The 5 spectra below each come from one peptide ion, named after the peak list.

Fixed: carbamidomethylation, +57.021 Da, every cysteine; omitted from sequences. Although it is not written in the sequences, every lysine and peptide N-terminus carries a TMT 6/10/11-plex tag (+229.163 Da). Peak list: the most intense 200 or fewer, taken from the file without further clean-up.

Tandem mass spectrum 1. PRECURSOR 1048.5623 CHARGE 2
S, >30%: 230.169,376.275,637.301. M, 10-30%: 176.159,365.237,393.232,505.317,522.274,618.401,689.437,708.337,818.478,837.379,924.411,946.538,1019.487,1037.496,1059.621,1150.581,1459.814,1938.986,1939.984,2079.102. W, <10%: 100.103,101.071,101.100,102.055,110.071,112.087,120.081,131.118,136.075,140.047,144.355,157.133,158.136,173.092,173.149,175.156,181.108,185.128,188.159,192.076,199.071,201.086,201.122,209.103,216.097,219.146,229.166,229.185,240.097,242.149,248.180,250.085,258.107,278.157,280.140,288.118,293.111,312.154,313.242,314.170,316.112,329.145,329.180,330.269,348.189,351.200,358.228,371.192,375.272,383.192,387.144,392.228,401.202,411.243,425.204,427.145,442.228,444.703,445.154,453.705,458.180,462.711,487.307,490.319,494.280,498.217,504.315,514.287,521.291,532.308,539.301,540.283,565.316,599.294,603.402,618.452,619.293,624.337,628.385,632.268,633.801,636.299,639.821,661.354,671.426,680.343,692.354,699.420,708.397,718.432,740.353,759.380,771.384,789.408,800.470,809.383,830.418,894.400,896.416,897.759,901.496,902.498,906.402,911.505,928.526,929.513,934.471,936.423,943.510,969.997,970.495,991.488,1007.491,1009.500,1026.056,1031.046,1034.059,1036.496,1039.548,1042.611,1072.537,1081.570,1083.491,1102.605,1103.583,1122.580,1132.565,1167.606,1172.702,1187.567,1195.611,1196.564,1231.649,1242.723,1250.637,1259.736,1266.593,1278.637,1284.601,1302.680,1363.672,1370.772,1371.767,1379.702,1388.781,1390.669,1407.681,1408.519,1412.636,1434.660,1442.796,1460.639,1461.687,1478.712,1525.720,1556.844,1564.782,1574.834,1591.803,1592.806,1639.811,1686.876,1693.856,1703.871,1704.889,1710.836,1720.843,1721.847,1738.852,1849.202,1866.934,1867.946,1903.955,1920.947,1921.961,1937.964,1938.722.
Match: YEDAESLLQEALEK (99%)
Identified fragments:
m/z 230.169: tag ion
m/z 637.301: b3
m/z 376.275: y1
m/z 837.379: b5
m/z 689.437: y4
m/z 505.317: y2
m/z 924.411: b6
m/z 1037.496: b7
m/z 393.232: b1
m/z 618.401: y3
m/z 522.274: b2
m/z 1150.581: b8
m/z 946.538: y6
m/z 818.478: y5
m/z 1059.621: y7
m/z 365.237: a1
m/z 708.337: b4
m/z 1459.814: y11
m/z 1019.487: b7-H2O
m/z 1407.681: b10
m/z 1259.736: y9
m/z 1278.637: b9
m/z 906.402: b6-H2O
m/z 809.383: a5
m/z 494.280: a2
m/z 929.513: y6-NH3
m/z 1009.500: a7
m/z 1478.712: b11
m/z 1172.702: y8
m/z 896.416: a6
m/z 258.107: internal-QE
m/z 1574.834: y12
m/z 242.149: internal-LQ
m/z 1388.781: y10
m/z 1591.803: b12
m/z 1703.871: y13
m/z 487.307: y2-H2O
m/z 800.470: y5-H2O
m/z 1720.843: b13
m/z 329.145: internal-QEA
m/z 680.343: a4
m/z 928.526: y6-H2O
m/z 136.075: imm. Y
m/z 102.055: imm. E
m/z 1442.796: y11-NH3
m/z 101.071: imm. Q
m/z 1250.637: a9
m/z 1122.580: a8
m/z 1132.565: b8-H2O
m/z 201.086: internal-AE
m/z 201.122: internal-SL
m/z 1461.687: b11-NH3
m/z 442.228: internal-LQEA
m/z 185.128: internal-AL
m/z 1039.548: p-H2O++
m/z 371.192: internal-LQE
m/z 314.170: internal-EAL
m/z 401.202: internal-AESL
m/z 157.133: internal-AL-CO
m/z 619.293: b3-H2O
m/z 240.097: internal-QE-H2O
m/z 445.154: internal-EDAE
m/z 1370.772: y10-H2O
m/z 288.118: internal-AES
m/z 671.426: y4-H2O
m/z 173.092: internal-AE-CO
m/z 1556.844: y12-H2O
m/z 316.112: internal-EDA

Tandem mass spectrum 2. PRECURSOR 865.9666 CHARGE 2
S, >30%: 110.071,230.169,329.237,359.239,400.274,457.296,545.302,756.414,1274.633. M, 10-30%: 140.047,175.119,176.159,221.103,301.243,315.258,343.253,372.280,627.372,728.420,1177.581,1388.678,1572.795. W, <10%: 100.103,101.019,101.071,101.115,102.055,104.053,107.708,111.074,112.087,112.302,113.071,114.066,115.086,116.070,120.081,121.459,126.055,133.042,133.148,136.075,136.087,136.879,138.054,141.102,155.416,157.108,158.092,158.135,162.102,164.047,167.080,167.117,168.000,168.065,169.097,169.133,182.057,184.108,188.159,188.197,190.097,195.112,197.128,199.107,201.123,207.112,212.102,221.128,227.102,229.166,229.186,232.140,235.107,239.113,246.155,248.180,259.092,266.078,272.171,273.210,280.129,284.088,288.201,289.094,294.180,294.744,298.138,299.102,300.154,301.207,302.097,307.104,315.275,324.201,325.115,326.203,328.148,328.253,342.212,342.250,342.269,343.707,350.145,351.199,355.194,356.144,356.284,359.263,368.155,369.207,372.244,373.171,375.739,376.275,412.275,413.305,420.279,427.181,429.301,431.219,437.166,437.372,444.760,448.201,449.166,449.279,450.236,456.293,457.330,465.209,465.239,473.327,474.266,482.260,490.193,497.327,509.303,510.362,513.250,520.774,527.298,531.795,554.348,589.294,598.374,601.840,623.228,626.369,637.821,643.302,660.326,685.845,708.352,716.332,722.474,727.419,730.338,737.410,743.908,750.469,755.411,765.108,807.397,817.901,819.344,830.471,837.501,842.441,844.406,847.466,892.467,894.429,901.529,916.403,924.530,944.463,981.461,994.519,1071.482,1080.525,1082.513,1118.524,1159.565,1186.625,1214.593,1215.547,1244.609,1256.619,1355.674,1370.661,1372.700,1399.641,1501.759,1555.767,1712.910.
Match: LNPPVSSFDADIAR (99%)
Identified fragments:
m/z 230.169: tag ion
m/z 457.296: b2
m/z 1274.633: y12
m/z 359.239: y3
m/z 545.302: y5
m/z 343.253: b1
m/z 175.119: y1
m/z 315.258: a1
m/z 1388.678: y13
m/z 1177.581: y11
m/z 429.301: a2
m/z 637.821: y12++
m/z 1372.700: b11
m/z 120.081: imm. F
m/z 981.461: y9
m/z 554.348: b3
m/z 1186.625: b9
m/z 750.469: b5
m/z 1256.619: y12-H2O
m/z 246.155: y2
m/z 112.087: imm. R-NH3
m/z 158.092: y1-NH3
m/z 1080.525: y10
m/z 894.429: y8
m/z 837.501: b6
m/z 294.180: internal-PPV
m/z 474.266: y4
m/z 1370.661: y13-H2O
m/z 722.474: a5
m/z 807.397: y7
m/z 300.154: internal-ADI
m/z 1159.565: y11-H2O
m/z 342.212: y3-NH3
m/z 302.097: internal-DAD
m/z 157.108: y1-H2O
m/z 924.530: b7
m/z 589.294: y11++
m/z 437.166: internal-SSFD
m/z 449.166: internal-FDAD
m/z 643.302: y6-NH3
m/z 660.326: y6
m/z 1355.674: b11-NH3

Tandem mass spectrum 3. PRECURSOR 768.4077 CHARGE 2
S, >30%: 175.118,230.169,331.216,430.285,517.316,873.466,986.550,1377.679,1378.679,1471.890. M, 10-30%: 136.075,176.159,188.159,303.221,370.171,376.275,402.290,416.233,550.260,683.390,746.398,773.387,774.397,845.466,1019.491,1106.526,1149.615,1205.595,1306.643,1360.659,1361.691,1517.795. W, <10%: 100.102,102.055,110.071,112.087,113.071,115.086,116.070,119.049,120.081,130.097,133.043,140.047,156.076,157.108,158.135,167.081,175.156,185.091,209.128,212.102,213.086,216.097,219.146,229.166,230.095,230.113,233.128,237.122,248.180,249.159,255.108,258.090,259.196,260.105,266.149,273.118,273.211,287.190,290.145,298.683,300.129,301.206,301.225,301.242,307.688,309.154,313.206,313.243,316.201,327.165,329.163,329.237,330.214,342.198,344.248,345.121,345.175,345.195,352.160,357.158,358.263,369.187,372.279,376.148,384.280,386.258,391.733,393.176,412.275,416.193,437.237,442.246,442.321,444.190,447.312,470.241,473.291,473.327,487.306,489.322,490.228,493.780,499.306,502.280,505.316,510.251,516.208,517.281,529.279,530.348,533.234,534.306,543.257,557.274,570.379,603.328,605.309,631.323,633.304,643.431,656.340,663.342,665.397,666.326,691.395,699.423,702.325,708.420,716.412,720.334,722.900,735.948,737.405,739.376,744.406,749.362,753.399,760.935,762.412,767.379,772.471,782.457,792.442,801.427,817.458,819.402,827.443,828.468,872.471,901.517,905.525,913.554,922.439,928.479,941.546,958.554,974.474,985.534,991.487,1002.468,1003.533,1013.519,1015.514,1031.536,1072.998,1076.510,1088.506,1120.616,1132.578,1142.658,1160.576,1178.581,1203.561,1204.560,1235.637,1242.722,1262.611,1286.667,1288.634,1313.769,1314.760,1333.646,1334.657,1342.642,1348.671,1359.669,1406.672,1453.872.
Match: TVSPCVLYPDR (99%)
Identified fragments:
m/z 175.118: y1
m/z 230.169: tag ion
m/z 331.216: b1
m/z 517.316: b3
m/z 986.550: b7
m/z 873.466: b6
m/z 430.285: b2
m/z 1019.491: y8
m/z 1106.526: y9
m/z 370.171: y3-NH3
m/z 1205.595: y10
m/z 136.075: imm. Y
m/z 303.221: a1
m/z 1149.615: b8
m/z 845.466: a6
m/z 1361.691: b10
m/z 402.290: a2
m/z 550.260: y4
m/z 357.158: internal-PCV
m/z 112.087: imm. R-NH3
m/z 533.234: y4-NH3
m/z 744.406: y6-H2O
m/z 663.342: y5
m/z 273.118: y2-NH3
m/z 258.090: internal-PC
m/z 213.086: internal-PD
m/z 470.241: internal-PCVL
m/z 489.322: a3
m/z 412.275: b2-H2O
m/z 499.306: b3-H2O
m/z 762.412: y6
m/z 958.554: a7
m/z 633.304: internal-PCVLY
m/z 444.190: internal-VSPC
m/z 133.043: imm. C(cam)
m/z 922.439: y7
m/z 157.108: y1-H2O
m/z 185.091: internal-SP
m/z 230.095: internal-PC-CO
m/z 290.145: y2
m/z 345.121: internal-SPC
m/z 167.081: internal-SP-H2O
m/z 260.105: internal-CV
m/z 1002.468: y8-NH3
m/z 510.251: y8++
m/z 1088.506: y9-H2O
m/z 376.148: internal-YPD
m/z 369.187: y3-H2O

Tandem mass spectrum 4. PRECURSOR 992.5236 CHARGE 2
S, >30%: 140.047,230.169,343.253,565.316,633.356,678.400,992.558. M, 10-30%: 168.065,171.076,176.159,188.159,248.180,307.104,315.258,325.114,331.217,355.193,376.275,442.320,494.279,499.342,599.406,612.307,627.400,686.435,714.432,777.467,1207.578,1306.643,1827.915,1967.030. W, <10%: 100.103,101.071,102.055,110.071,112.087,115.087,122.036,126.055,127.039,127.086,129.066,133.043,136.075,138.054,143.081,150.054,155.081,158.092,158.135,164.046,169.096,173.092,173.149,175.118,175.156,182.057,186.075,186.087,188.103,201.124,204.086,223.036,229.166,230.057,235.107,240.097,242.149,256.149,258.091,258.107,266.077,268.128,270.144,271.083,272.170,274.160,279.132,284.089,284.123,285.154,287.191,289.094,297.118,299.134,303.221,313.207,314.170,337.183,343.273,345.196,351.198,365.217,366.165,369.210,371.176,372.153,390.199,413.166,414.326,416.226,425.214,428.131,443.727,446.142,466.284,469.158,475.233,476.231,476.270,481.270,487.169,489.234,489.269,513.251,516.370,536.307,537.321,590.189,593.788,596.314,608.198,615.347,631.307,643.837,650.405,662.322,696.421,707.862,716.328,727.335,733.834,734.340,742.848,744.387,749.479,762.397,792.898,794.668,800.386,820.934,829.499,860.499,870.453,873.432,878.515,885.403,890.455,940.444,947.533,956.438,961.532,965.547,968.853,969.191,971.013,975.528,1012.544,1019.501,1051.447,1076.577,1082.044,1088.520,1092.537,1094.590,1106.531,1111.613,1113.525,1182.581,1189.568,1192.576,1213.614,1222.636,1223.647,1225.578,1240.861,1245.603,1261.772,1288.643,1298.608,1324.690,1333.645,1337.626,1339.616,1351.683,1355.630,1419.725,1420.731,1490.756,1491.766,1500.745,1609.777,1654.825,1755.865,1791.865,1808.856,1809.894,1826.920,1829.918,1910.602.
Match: TYAIVTSEQEPCK (99%)
Identified fragments:
m/z 230.169: tag ion
m/z 633.356: y3
m/z 565.316: b3
m/z 678.400: b4
m/z 777.467: b5
m/z 331.217: b1
m/z 376.275: y1
m/z 494.279: b2
m/z 1207.578: y8
m/z 1306.643: y9
m/z 537.321: a3
m/z 878.515: b6
m/z 101.071: imm. Q
m/z 650.405: a4
m/z 762.397: y4
m/z 303.221: a1
m/z 1351.683: b10
m/z 1106.531: y7
m/z 466.284: a2
m/z 890.455: y5
m/z 1019.501: y6
m/z 1094.590: b8
m/z 136.075: imm. Y
m/z 536.307: y2
m/z 744.387: y4-H2O
m/z 947.533: b7-H2O
m/z 1419.725: y10
m/z 476.270: b2-H2O
m/z 1222.636: b9
m/z 873.432: y5-NH3
m/z 965.547: b7
m/z 102.055: imm. E
m/z 1076.577: b8-H2O
m/z 615.347: y3-H2O
m/z 133.043: imm. C(cam)
m/z 1490.756: y11
m/z 860.499: b6-H2O
m/z 1189.568: y8-H2O
m/z 1288.643: y9-H2O
m/z 1088.520: y7-H2O

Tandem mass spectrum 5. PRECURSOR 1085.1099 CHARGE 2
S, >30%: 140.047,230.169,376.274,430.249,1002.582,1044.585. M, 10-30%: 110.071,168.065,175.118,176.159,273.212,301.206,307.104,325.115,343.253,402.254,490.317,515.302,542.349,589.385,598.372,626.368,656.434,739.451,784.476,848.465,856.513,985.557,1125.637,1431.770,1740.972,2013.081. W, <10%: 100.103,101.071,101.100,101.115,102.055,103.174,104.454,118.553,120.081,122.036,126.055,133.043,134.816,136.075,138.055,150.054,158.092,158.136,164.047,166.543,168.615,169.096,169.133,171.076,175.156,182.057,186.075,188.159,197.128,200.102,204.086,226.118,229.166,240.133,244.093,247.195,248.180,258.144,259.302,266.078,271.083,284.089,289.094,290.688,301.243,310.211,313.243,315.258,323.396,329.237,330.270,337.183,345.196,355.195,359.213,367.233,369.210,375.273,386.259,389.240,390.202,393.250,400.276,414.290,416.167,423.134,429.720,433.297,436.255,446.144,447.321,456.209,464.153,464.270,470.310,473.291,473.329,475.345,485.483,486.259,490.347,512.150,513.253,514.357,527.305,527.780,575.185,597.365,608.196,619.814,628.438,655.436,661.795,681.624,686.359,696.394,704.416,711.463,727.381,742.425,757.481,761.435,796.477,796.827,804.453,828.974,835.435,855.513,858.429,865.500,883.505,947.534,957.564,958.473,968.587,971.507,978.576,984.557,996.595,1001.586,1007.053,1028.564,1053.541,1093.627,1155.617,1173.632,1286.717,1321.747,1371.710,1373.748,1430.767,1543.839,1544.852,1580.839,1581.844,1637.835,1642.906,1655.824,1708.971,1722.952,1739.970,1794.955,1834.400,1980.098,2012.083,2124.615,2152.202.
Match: AEPVLGSLEPVSGDVNK (99%)
Identified fragments:
m/z 230.169: tag ion
m/z 430.249: b2
m/z 1044.585: y8
m/z 376.274: y1
m/z 301.206: b1
m/z 626.368: b4
m/z 589.385: y3
m/z 402.254: a2
m/z 490.317: y2
m/z 1125.637: b9
m/z 739.451: b5
m/z 598.372: a4
m/z 848.465: y6
m/z 273.212: a1
m/z 883.505: b7
m/z 855.513: a7
m/z 761.435: y5
m/z 527.305: b3
m/z 1430.767: y12
m/z 796.477: b6
m/z 704.416: y4
m/z 1173.632: y9
m/z 996.595: b8
m/z 1373.748: y11
m/z 711.463: a5
m/z 456.209: internal-PVSGD
m/z 1739.970: y15
m/z 1543.839: y13
m/z 473.291: y2-NH3
m/z 240.133: internal-LGS-H2O
m/z 978.576: b8-H2O
m/z 310.211: internal-PVL
m/z 947.534: y7
m/z 1321.747: b11
m/z 865.500: b7-H2O
m/z 1155.617: y9-H2O
m/z 1722.952: y15-NH3
m/z 1580.839: b14
m/z 367.233: internal-PVLG
m/z 1286.717: y10
m/z 1642.906: y14
m/z 258.144: internal-LGS
m/z 102.055: imm. E

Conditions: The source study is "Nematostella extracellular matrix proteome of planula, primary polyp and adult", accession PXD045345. Species sampled: Nematostella vectensis. The sample: material: decellularized mesoglea (extracellular matrix). The protein sample was treated with trypsin for digestion. Mass spectrometer: Q Exactive.